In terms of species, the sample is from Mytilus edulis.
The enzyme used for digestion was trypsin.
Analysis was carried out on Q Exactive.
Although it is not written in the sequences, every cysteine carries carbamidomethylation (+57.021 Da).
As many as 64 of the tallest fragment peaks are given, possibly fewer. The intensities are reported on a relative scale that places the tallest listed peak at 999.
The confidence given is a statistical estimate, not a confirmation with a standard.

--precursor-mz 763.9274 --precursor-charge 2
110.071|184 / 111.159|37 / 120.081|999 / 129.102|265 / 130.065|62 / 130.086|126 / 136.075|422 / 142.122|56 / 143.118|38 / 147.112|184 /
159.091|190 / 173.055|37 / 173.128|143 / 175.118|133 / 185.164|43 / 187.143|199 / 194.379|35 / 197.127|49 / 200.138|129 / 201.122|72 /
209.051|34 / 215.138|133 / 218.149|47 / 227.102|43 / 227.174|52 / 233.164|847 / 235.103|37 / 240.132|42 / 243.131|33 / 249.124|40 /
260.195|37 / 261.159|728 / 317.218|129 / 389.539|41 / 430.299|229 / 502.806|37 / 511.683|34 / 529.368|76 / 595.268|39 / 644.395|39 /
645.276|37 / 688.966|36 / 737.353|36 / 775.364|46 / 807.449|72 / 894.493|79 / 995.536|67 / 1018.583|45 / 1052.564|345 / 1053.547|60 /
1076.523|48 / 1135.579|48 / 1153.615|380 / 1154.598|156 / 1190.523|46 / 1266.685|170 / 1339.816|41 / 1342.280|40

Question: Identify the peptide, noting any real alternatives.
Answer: IFLTGTSYDVLGIK
Confidence: 0.99

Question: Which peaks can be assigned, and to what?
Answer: 120.081 Imm-F, 233.164 a_2, 261.159 b_2, 136.075 Imm-Y, 1153.615 y_11, 1052.564 y_10, 129.102 y_1-H2O, 430.299 y_4, 187.143 LT-CO internal, 147.112 y_1, 1266.685 y_12, 215.138 LT internal, 317.218 y_3, 130.086 y_1-NH3, 894.493 y_8, 529.368 y_5, 807.449 y_7, 995.536 y_9, 197.127 LT-H2O internal, 1135.579 y_11-H2O, 644.395 y_6, 260.195 y_2

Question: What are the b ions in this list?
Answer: b2.

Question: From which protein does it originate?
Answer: Uncharacterized protein (MEDL_40731, A0A8S3T1X5), residues 107 to 120; the same sequence is also encoded elsewhere (other genes: 1).